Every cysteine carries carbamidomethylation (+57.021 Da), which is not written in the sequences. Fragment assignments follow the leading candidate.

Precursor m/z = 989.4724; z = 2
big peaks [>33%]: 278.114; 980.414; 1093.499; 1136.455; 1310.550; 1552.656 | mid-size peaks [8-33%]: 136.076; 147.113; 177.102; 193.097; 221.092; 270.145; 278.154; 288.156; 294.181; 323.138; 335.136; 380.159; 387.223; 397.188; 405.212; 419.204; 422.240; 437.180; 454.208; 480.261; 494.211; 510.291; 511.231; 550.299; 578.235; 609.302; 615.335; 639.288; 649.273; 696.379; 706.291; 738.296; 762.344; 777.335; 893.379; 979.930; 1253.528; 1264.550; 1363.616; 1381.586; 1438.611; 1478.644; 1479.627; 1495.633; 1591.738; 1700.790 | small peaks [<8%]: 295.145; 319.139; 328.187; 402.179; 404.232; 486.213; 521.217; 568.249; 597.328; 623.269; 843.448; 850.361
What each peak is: 147.113 is y1 +K, 278.154 is y2 +M, 623.269 is y5 +ETD, 738.296 is y6 +D, 1136.455 is y9 +PWD, 1264.550 is y10 +K, 1363.616 is y11 +V, 1478.644 is y12 +D, 1591.738 is y13 +L, 288.156 is b3 +SSI, 387.223 is b4 +V, 615.335 is b6 +LD, 1700.790 is b15, 270.145 is b3-H2O, 597.328 is b6-H2O, 328.187 is int. VLD
Peptide: SSIVLDVKPWDDETDMK - 90%
Mods: none | Calculated mass: 1976.9401 Da | Explained intensity: 24% | From protein: Elongation factor 1-beta (PSYICH_LOCUS2090, A0A9P0CE77) | Taxon: Psylliodes chrysocephalus | Measured neutral mass: 1976.930 Da

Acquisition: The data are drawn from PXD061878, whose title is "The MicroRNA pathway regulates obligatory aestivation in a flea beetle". The analysed material came from Psylliodes chrysocephalus. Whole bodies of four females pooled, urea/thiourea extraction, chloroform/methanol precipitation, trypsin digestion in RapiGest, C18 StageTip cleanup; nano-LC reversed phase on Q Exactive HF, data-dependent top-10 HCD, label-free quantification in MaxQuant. Conditions of this sample: material: whole body, adult females (pool of 4). Cleaved with trypsin. Peptides were fragmented with HCD.